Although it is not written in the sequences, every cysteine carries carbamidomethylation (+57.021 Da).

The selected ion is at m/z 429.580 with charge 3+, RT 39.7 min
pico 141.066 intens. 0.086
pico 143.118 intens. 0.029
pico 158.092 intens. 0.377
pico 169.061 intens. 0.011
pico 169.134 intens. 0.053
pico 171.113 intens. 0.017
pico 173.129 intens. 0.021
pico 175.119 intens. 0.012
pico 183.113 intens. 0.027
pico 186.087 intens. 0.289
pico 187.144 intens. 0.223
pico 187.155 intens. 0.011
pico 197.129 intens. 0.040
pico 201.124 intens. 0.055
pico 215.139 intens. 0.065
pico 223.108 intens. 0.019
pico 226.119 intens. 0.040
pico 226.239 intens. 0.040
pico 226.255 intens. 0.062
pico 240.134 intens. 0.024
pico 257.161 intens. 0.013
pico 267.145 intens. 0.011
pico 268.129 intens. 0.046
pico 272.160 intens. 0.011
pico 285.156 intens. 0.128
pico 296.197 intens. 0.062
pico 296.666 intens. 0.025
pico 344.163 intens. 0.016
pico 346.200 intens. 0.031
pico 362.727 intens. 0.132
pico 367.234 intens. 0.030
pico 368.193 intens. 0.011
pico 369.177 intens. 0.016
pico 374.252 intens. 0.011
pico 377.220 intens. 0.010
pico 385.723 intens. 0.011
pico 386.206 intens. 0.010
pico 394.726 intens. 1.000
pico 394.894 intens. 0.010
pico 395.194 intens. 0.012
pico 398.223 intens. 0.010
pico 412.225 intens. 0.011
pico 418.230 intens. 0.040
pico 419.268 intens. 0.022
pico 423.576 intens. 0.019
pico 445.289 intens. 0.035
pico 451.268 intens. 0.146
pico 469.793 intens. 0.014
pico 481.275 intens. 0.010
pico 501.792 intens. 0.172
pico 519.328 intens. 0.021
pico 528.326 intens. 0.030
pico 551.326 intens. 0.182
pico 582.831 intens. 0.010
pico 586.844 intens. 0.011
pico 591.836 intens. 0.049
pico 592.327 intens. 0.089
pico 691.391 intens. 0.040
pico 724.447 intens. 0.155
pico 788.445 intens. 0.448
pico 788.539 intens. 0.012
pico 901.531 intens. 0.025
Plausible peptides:
#1 NAVTIPVM[Oxidation]AKAR (confident, 99%)
Modifications: oxidation on M8 | Monoisotopic mass: 1285.7176 Da | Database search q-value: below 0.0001 | Neutral mass: 1285.718 Da
What each peak is: 175.12 (y1 +R), 374.25 (y3 +KA), 445.29 (y4 +A), 592.33 (y5 +M[Oxidation]), 296.67 (y5(2+)), 691.39 (y6 +V), 346.20 (y6(2+)), 788.45 (y7 +P), 394.73 (y7(2+)), 901.53 (y8 +I), 451.27 (y8(2+)), 501.79 (y9(2+) +T), 551.33 (y10(2+) +V), 586.84 (y11(2+) +A), 186.09 (b2 +NA), 285.16 (b3 +V), 386.21 (b4 +T), 528.33 (y5-CH4SO), 724.45 (y7-CH4SO), 362.73 (y7-CH4SO(2+)), 419.27 (y8-CH4SO(2+)), 469.79 (y9-CH4SO(2+)), 519.33 (y10-CH4SO(2+)), 169.06 (b2-NH3), 267.15 (b3-H2O), 268.13 (b3-NH3), 368.19 (b4-H2O), 369.18 (b4-NH3), 481.28 (b5-H2O), 158.09 (a2), 257.16 (a3), 423.58 (p-H2O(3+)), 143.12 (internal-AV-CO), 169.13 (internal-PV-CO), 171.11 (internal-AV), 173.13 (internal-VT-CO), 183.11 (internal-VT-H2O), 187.14 (internal-TI-CO), 197.13 (internal-PV), 201.12 (internal-VT), 215.14 (internal-TI), 272.16 (internal-AVT), 344.16 (internal-PVM[Oxidation])

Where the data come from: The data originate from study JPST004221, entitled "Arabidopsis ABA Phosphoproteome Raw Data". The sample analysed here came from Arabidopsis thaliana. Sample conditions: strain: Col-0; genotype: wild type; material: shoot; treatment: abscisic acid (ABA); dose: 50 µM; time: 90 min; extract: phosphopeptide enrichment (HAMMOC). Protease for the digest: trypsin. Instrument: Q Exactive (fragmentation by HCD).